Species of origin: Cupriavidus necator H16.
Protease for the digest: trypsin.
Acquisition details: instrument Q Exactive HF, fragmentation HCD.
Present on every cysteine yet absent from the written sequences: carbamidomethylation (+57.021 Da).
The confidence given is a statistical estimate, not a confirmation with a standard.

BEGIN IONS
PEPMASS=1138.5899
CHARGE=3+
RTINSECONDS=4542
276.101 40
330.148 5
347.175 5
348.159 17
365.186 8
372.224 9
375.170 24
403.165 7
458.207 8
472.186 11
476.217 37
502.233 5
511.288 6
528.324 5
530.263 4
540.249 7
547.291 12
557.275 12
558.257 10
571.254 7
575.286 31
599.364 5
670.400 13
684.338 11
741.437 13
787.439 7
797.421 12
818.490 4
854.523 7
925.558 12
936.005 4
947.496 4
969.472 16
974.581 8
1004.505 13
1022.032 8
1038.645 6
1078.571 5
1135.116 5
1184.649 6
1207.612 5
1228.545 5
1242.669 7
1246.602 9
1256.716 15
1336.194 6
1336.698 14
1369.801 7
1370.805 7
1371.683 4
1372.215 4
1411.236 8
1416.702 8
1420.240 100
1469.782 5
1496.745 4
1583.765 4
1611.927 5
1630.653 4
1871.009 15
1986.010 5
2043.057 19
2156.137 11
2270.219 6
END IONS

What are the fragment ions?
372.224 is y4, 528.324 is y5, 599.364 is y6, 670.400 is y7, 741.437 is y8, 854.523 is y9, 925.558 is y10, 1038.645 is y11, 1256.716 is y13, 1369.801 is y14, 1611.927 is y16, 1871.009 is y19, 936.005 is y19++, 2043.057 is y21, 1022.032 is y21++, 2156.137 is y22, 1078.571 is y22++, 1135.116 is y23++, 1184.649 is y24++, 1336.194 is y27++, 1420.240 is y29++, 1469.782 is y30++, 348.159 is b3, 476.217 is b4, 575.286 is b5, 1411.236 is y29-H2O++, 330.148 is b3-H2O, 458.207 is b4-H2O, 511.288 is b5-CH4SO, 557.275 is b5-H2O, 558.257 is b5-NH3, 547.291 is a5, 276.101 is internal-M(+15.99)Q, 375.170 is internal-VM(+15.99)Q, 403.165 is internal-GMDV, 472.186 is internal-PAGMD, 571.254 is internal-PAGMDV, 1336.698 is y27++ iso1, 1370.805 is y14 iso1

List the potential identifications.
TVM(+15.99)QVPAGMDVLLGN(+0.98)GSDEIISMLALAAARPGAK (firm)

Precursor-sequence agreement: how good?
The calculated m/z is 1138.5874, so the error is +2.2 ppm.